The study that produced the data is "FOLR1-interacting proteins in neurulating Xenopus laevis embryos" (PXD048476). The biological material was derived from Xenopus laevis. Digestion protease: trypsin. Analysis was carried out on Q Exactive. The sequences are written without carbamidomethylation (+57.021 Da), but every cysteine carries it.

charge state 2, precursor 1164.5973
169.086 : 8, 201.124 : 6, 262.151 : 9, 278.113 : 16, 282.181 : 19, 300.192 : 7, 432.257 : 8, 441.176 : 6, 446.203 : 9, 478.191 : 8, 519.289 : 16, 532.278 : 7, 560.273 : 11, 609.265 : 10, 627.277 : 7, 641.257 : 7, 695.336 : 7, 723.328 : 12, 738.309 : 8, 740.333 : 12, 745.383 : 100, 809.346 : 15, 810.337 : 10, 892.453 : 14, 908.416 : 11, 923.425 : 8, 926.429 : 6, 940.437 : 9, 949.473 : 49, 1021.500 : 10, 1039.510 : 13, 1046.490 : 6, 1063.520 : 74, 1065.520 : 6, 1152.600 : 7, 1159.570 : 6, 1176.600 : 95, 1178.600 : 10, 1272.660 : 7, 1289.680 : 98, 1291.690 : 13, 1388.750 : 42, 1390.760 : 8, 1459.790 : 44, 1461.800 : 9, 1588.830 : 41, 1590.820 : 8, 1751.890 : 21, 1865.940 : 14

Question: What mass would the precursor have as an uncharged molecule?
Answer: Take the m/z, subtract 1.00728, multiply what remains by 2, and you get 2327.180 Da.

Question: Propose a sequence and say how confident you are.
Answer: ISVYNYEAVILNGFPESGLSR [very high]

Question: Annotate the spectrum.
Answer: b2+ = 201.12; y2+ = 262.15; int YN = 278.11; b3-H2O+ = 282.18; b3+ = 300.19; y4+ = 432.26; int YNY = 441.18; int NYEA = 478.19; y5+ = 519.29; b5-NH3+ = 560.27; b6-NH3+ = 723.33; y7+ = 745.38; y8+ = 892.45; b8+ = 940.44; y9+ = 949.47; b9-H2O+ = 1021.50; b9+ = 1039.51; y10-NH3+ = 1046.49; y10+ = 1063.52; b10+ = 1152.60; y11-NH3+ = 1159.57; y11+ = 1176.60; y12-NH3+ = 1272.66; y12+ = 1289.68; y13+ = 1388.75; y14+ = 1459.79; y15+ = 1588.83; y16+ = 1751.89; y17+ = 1865.94

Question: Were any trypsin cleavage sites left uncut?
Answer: None were missed.

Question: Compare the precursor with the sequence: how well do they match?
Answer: Theoretical m/z = 1164.5972, thus error = +0.1 ppm.

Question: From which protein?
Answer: Vitellogenin-A2 (P18709), residues 29 to 49; number of other genes with the same peptide: 1.